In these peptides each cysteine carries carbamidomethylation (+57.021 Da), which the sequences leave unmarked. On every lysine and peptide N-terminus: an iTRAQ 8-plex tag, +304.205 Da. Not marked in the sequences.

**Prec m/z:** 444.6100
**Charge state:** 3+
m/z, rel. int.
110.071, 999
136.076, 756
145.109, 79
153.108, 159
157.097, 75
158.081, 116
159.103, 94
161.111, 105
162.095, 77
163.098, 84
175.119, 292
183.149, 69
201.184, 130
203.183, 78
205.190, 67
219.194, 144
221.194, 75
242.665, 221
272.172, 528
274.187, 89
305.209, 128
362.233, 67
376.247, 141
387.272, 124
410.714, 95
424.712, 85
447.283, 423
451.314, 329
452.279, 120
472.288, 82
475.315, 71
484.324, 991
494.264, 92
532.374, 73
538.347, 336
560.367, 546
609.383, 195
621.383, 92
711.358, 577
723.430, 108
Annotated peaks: y1 451.314, y2 538.347, y3 609.383, b1 376.247, b2 447.283, b3 560.367, b4 723.430, a3 532.374, imm Y 136.076, tag ion 305.209
Hits:
1. AALYASK (prob. 0.99)
Modifications: only the fixed ones
Molecular formula: C47[13C]14H102N14[15N]2O16
Calculated mass: 1330.8070 Da
Explained intensity: 34%
Bond coverage: 6 of 6
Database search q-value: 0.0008
Source protein: phosphogluconate dehydrogenase (NADP(+)-dependent, decarboxylating) (PTTT1_LOCUS6543, A0A8J9RZK2)
Location: 146-152
Neutral mass: 1330.808 Da

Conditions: The sample was sourced from Phaeodactylum tricornutum. The sample: material: cells. Protease for the digest: trypsin. Measurements were performed with LTQ Orbitrap Velos as the instrument.